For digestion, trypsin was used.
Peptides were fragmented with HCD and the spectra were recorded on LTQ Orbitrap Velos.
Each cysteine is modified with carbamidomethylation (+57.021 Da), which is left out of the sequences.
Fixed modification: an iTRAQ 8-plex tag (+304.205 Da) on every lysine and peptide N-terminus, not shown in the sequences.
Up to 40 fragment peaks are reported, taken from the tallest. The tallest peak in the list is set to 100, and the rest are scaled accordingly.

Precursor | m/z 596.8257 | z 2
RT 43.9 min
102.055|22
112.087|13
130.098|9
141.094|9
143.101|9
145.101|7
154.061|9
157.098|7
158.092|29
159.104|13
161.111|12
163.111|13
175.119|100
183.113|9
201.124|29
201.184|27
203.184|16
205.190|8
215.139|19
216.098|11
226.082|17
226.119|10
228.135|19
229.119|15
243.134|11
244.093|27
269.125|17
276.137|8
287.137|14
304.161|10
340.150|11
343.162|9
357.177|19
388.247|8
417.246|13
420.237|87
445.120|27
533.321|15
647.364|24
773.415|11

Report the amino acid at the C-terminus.
Arginine, symbol R.

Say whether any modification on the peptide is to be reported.
No, there is none to report.

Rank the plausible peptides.
DLNELER
Probability correct: 99%

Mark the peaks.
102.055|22 imm. E
112.087|13 imm. R-NH3
130.098|9 ?
141.094|9 ?
143.101|9 ?
145.101|7 ?
154.061|9 ?
157.098|7 ?
158.092|29 y1-NH3
159.104|13 ?
161.111|12 ?
163.111|13 ?
175.119|100 y1
183.113|9 ?
201.124|29 ?
201.184|27 ?
203.184|16 ?
205.190|8 ?
215.139|19 int(EL-CO)
216.098|11 int(NE-CO)
226.082|17 int(NE-H2O)
226.119|10 ?
228.135|19 int(LN)
229.119|15 ?
243.134|11 int(EL)
244.093|27 int(NE)
269.125|17 ?
276.137|8 ?
287.137|14 y2-NH3
304.161|10 y2
340.150|11 ?
343.162|9 ?
357.177|19 int(LNE)
388.247|8 ?
417.246|13 y3
420.237|87 b1
445.120|27 ?
533.321|15 b2
647.364|24 b3
773.415|11 y6

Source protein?
Threonine aldolase 1 (Tha1, M0R6H1, Rattus norvegicus), residues 154 to 160; number of other genes with the same peptide: 2.

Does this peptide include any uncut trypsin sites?
Missed cleavages: none.

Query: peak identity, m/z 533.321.
Peak m/z 533.321 -> b2: the first 2 residues (DL), charge 1+.